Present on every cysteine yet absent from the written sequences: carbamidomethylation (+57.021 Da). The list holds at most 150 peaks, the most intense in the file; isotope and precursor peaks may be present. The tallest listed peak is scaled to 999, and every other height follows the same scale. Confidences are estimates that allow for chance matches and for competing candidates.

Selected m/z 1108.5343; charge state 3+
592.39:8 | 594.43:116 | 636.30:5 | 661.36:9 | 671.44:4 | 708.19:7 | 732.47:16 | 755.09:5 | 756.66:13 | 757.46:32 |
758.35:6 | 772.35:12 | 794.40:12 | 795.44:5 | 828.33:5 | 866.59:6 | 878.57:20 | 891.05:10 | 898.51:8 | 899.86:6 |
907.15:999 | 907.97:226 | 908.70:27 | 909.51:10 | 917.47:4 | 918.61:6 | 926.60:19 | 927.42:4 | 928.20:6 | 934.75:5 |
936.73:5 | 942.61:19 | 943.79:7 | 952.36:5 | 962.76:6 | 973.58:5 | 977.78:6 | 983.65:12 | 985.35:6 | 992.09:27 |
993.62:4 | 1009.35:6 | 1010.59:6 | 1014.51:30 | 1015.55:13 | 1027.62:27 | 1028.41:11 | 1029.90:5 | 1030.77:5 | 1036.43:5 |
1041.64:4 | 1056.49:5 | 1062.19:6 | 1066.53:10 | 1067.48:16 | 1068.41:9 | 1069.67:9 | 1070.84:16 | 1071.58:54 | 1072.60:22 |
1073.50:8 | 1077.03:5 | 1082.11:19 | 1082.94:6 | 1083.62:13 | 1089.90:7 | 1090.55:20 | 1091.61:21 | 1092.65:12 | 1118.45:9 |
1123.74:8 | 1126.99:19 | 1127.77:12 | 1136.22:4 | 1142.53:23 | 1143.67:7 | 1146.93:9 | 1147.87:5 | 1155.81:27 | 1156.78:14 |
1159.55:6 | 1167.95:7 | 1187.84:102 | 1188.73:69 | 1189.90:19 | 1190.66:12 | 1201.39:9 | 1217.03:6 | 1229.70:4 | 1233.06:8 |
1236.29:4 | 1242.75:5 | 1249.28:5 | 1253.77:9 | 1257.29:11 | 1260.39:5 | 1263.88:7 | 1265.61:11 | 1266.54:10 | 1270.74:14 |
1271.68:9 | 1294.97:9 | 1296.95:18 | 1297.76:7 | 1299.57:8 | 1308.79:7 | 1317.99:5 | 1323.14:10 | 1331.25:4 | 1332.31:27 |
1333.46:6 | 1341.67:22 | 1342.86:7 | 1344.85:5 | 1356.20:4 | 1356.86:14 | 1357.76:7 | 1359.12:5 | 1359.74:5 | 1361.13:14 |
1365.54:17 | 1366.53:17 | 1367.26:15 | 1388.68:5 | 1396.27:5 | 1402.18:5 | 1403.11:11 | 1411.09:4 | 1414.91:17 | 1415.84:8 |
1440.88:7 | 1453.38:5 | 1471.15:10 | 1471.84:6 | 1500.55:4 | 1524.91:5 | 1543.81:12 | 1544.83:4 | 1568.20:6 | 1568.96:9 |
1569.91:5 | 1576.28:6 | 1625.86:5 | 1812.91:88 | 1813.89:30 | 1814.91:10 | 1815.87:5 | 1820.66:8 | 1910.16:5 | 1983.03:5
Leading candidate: LAQAHAAMPVHTADEPDQVAQAGPGQAGAQETR (confidence 0.90)
PTMs: none; Formula: C138H219N45O49S; Monoisotopic mass: 3322.5749 Da; Precursor mass error: +1.9 ppm; Intensity explained: 43%; Bond coverage: 8 of 32; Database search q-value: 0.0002; Protein match: Protein kinase domain-containing protein (CHLRE_04g231418v5, A8JIB5); Measured neutral mass: 3322.581 Da; Residues whose order the peaks leave open: L1-D17, Q18-V19, P24-A27, A29-R33
Ions assigned:
878.57  b17^2+
907.15  b28^3+
992.09  b19^2+
1014.51  y10
1015.55  y10 M+1
1027.62  b20^2+
1071.58  y11
1072.60  y11 M+1
1091.61  b21^2+
1142.53  y12
1143.67  y12 M+1
1155.81  b23^2+
1332.31  b27^2+
1341.67  y14
1342.86  y14 M+1

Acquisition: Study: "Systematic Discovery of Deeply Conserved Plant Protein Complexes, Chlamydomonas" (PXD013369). Species of origin: Chlamydomonas reinhardtii. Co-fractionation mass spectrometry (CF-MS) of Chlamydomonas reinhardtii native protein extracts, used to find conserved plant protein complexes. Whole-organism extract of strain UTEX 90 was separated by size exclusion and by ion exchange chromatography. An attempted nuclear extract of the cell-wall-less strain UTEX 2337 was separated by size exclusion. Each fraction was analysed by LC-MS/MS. Experimental condition: run type: fraction series; strain: UTEX 2337 (cell wall-less); material: whole cells; extract: nuclear extract (CelLytic PN kit); method: size exclusion fractionation (BioSep-SEC-s4000), Orbitrap Fusion; fraction: 27. Proteolysis was carried out with trypsin. The fragment scans are low resolution (about ±0.5 m/z).